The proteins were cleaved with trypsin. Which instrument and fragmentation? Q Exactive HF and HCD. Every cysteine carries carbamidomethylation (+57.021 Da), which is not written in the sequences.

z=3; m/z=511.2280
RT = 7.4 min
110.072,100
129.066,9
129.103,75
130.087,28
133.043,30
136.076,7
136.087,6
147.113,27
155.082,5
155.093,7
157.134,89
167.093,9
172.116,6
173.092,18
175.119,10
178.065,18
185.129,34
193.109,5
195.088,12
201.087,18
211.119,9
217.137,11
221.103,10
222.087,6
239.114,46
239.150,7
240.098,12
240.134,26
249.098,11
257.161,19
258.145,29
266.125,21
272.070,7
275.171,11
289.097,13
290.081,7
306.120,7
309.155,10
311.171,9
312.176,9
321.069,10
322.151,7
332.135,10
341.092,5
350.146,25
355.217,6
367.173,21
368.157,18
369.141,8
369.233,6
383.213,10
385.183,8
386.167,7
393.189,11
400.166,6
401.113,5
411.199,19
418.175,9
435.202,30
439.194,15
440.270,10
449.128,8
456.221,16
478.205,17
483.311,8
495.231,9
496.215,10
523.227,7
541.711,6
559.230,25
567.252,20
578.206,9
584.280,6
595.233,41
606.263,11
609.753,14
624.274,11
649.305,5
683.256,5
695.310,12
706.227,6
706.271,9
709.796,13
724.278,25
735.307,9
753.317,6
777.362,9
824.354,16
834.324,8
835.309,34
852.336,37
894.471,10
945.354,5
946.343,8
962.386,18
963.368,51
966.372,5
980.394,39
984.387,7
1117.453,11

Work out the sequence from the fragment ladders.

Given a precursor m/z of 511.2280 and a charge of 3+, the neutral mass equals 1530.662 Da.

Start at 19.018 (water plus a proton) and follow the y series from the C-terminus:
y1 147.113: +128.095 = K
y2 275.171: +128.058 = Q
y3 435.202: +160.031 = C(+57.02)
y4 595.233: +160.031 = C(+57.02)
y5 724.278: +129.045 = E
y6 852.336: +128.058 = Q
y7 980.394: +128.058 = Q
y8 1117.453: +137.059 = H
The gap from the last y ion to the whole peptide (MH+) is 414.22, which corresponds to a gap, not read here

These singly charged ions give only part of the sequence: [414.22]HQQECCQK.

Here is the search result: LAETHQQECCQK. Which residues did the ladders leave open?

414.22: LAET, 414.211 by calculation
Its calculated mass is 1530.656 Da, and the precursor gives 1530.662.

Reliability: high
Assignments:
| m/z | ion |
|---|---|
| 110.072 | imm(H) |
| 129.103 | y1-H2O |
| 130.087 | y1-NH3 |
| 133.043 | imm(C(cam)) |
| 147.113 | y1 |
| 157.134 | a2 |
| 173.092 | internal AE-CO |
| 185.129 | b2 |
| 201.087 | internal AE |
| 211.119 | internal TH-CO |
| 221.103 | internal TH-H2O |
| 239.114 | internal TH |
| 257.161 | y2-H2O |
| 258.145 | y2-NH3 |
| 266.125 | internal HQ |
| 272.070 | internal EC-H2O |
| 275.171 | y2 |
| 289.097 | internal CQ |
| 290.081 | internal EC |
| 321.069 | internal CC |
| 350.146 | internal ETH-H2O |
| 367.173 | internal THQ |
| 368.157 | internal ETH |
| 386.167 | internal QQE |
| 418.175 | y3-NH3 |
| 435.202 | y3 |
| 439.194 | internal AETH |
| 449.128 | internal CCQ |
| 495.231 | internal THQQ |
| 496.215 | internal ETHQ |
| 523.227 | internal HQQE |
| 559.230 | y8 2+ |
| 578.206 | y4-NH3 |
| 595.233 | y4 |
| 609.753 | y9 2+ |
| 706.271 | y5-H2O |
| 709.796 | y11 2+ |
| 724.278 | y5 |
| 834.324 | y6-H2O |
| 835.309 | y6-NH3 |
| 852.336 | y6 |
| 962.386 | y7-H2O |
| 963.368 | y7-NH3 |
| 980.394 | y7 |
| 1117.453 | y8 |